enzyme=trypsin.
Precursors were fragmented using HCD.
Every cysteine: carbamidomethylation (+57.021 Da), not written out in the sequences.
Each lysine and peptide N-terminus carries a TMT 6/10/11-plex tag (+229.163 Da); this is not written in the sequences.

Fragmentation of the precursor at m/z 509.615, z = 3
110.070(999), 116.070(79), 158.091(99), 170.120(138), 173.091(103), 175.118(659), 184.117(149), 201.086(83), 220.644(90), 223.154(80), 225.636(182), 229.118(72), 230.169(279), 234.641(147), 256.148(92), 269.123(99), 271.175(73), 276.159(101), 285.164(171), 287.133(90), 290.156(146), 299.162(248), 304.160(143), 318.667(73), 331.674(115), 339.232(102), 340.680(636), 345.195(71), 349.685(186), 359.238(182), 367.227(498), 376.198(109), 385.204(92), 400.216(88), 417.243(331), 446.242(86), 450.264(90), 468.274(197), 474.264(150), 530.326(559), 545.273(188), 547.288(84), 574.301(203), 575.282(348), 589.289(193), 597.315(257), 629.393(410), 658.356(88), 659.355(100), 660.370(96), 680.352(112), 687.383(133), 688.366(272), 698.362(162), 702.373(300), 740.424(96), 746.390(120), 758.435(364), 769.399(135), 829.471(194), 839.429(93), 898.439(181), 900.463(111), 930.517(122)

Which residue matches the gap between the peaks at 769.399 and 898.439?
The residue matching the gap of 129.040 is glutamate (E), residue mass 129.043.

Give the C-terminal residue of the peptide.
Arginine, R.

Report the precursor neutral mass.
That works out to 1525.823 Da: (m/z − 1.00728) × 3.

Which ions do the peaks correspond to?
110.070: immonium H, 158.091: y1-NH3, 173.091: TA internal, 175.118: y1, 184.117: b1++, 201.086: AE internal, 225.636: b2-H2O++, 229.118: EV internal, 230.169: tag ion, 234.641: b2++, 287.133: y2-NH3, 290.156: b3-H2O++, 299.162: b3++, 304.160: y2, 339.232: a1, 340.680: b4-H2O++, 349.685: b4++, 367.227: b1, 376.198: b5-H2O++, 385.204: b5++, 400.216: y3-NH3, 417.243: y3, 450.264: b2-H2O, 468.274: b2, 530.326: y4, 597.315: b3, 629.393: y5, 680.352: b4-H2O, 698.362: b4, 740.424: y6-H2O, 758.435: y6, 769.399: b5, 829.471: y7, 898.439: b6, 930.517: y8

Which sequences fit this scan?
HTETAEVLLER
P(correct): 99%
Next best: n/a

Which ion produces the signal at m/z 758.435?
m/z 758.435 is identified as y6, representing the last 6 residues (EVLLER), charge 1+.

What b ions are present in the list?
b1, b2, b3, b4, b5 and b6.